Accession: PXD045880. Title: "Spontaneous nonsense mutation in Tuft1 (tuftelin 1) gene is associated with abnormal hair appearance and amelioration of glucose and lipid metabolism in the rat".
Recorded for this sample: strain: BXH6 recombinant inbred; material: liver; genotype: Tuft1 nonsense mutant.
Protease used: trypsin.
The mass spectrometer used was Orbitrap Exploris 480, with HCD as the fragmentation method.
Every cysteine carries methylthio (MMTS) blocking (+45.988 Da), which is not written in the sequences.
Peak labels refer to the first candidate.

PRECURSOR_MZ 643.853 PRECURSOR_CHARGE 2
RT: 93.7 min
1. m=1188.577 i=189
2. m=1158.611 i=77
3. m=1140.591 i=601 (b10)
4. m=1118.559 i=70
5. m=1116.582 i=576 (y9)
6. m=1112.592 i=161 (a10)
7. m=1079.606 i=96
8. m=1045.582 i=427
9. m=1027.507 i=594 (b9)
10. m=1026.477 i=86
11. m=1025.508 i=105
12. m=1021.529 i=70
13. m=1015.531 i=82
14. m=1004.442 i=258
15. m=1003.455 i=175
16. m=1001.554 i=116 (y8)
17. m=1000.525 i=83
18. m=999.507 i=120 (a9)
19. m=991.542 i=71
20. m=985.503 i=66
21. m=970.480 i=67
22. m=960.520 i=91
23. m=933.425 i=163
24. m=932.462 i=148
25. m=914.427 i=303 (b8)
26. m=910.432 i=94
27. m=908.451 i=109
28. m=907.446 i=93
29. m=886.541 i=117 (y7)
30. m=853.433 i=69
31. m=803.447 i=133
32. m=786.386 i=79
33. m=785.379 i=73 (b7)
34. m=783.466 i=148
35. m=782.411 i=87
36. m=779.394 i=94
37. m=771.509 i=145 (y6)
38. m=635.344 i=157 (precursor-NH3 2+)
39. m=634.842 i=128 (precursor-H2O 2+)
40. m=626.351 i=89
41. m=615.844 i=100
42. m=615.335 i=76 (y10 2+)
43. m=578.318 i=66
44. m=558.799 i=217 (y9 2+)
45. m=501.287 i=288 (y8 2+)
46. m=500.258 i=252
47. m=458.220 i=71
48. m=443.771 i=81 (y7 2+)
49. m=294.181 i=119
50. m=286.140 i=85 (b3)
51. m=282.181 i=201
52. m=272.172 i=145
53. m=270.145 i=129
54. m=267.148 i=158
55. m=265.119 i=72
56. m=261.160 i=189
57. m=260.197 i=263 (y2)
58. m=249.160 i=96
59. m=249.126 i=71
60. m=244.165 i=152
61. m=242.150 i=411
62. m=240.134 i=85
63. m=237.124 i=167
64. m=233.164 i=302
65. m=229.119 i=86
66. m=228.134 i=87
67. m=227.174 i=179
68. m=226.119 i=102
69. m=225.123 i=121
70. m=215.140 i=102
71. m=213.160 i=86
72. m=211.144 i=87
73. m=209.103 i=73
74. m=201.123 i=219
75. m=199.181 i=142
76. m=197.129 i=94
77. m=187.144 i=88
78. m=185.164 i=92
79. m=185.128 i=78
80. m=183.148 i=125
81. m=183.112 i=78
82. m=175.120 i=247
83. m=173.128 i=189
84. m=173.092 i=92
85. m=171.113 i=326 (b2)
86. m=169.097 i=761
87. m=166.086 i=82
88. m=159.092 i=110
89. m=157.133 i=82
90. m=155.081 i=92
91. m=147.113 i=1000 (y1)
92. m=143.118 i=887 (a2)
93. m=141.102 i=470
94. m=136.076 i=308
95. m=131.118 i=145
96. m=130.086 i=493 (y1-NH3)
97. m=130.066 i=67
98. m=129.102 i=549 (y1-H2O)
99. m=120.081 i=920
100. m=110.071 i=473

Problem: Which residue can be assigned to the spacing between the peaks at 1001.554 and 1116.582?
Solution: The step is 115.028; aspartate (D) has residue mass 115.027 and matches it.

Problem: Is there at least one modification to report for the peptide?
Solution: Negative.

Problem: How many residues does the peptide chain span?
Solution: The peptide is 11 residues long.

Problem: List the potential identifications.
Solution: GLDDDLRELLK
Posterior probability: 0.99